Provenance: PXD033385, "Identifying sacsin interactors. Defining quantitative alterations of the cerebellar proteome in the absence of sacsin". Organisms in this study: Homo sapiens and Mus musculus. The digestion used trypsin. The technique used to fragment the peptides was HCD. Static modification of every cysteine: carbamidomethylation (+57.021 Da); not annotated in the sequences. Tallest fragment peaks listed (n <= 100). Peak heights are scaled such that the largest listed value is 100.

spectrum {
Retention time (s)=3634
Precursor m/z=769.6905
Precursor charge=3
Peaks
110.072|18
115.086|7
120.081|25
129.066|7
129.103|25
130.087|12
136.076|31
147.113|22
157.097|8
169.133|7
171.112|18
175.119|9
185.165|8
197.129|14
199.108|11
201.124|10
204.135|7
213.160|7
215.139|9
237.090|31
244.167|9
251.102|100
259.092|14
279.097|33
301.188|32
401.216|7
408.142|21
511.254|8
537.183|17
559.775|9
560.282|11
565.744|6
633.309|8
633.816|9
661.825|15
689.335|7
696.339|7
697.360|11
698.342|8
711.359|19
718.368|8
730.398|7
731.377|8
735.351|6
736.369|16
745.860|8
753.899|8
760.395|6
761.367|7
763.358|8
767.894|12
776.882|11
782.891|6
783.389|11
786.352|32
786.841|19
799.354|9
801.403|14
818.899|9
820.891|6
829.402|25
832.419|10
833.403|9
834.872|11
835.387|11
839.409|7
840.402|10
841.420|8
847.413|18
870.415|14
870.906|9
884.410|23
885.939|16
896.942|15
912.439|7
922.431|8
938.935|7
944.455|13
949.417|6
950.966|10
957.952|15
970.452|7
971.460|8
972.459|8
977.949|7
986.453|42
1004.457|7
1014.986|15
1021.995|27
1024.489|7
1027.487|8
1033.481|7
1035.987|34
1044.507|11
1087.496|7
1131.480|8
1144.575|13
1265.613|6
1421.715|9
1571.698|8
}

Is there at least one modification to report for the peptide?
Negative.

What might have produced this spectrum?
DYEEIGPSICRHNPVFGVMS [99%]

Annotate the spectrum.
110.072: H immonium
120.081: F immonium
129.103: int. GV-CO
136.076: Y immonium
157.097: int. GV
169.133: int. PV-CO
171.112: int. IG
197.129: int. PV
201.124: int. SI
237.090: y2
251.102: a2
259.092: int. EE
279.097: b2
401.216: int. PVFG
408.142: b3
537.183: b4
718.368: y7-H2O
736.369: y7
786.352: b13++
820.891: y15-NH3++
829.402: y15++
834.872: b14++
884.410: b15++
885.939: y16++
949.417: b16-NH3++
957.952: b16++
970.452: y9-NH3
971.460: y9-NH3 iso1
972.459: y9-NH3 iso2
977.949: b17-NH3++
986.453: b17++
1004.457: b9
1014.986: y18++
1027.487: b18-NH3++
1035.987: b18++
1571.698: b13

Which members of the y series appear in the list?
y2, y7, y15, y16 and y18.

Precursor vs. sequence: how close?
The theoretical value, m/z 769.6893, yields a relative error of +1.6 ppm.